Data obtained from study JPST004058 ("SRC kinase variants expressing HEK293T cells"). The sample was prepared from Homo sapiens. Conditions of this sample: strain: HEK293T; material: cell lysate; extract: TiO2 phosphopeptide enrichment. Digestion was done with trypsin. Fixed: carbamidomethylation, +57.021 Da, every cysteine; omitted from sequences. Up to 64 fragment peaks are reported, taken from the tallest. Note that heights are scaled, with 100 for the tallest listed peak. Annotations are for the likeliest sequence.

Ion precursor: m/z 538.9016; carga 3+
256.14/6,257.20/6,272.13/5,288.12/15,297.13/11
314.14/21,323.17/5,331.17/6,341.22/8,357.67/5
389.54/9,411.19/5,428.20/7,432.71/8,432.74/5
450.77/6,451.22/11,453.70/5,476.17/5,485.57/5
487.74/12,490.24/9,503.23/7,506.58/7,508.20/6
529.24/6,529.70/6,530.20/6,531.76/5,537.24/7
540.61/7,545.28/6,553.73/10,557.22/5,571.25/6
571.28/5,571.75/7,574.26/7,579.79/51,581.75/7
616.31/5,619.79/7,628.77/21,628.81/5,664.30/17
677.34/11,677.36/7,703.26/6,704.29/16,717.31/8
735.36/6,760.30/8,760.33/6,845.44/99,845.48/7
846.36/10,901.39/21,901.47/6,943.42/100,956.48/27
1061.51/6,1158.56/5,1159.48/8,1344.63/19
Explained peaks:
  704.29 y(5)
  846.36 y(7)
  943.42 y(8)
  1159.48 y(10)
  628.77 y(11)^2
  664.30 y(12)^2
  288.12 b(3)
  677.34 y(6)-98
  845.44 y(8)-98
  487.74 y(9)-98^2
  1061.51 y(10)-98
  571.25 y(10)-18^2
  1158.56 y(11)-98
  579.79 y(11)-98^2
  1344.63 y(13)-98
  314.14 int. PSE
  571.75 y(10)-18^2 M+1
Top candidate: TADAPSEPAAS(ph)PHQR
Certainty: confident, 99%
Matched intensity: 55%
Bond coverage: 6 of 14
Protein: Protein FAM171A1 (FAM171A1, Q5VUB5)
Taxon: Homo sapiens
Measured neutral mass: 1613.683 Da
Residues the ladder does not order: T1-D3, S6-E7, S11-R15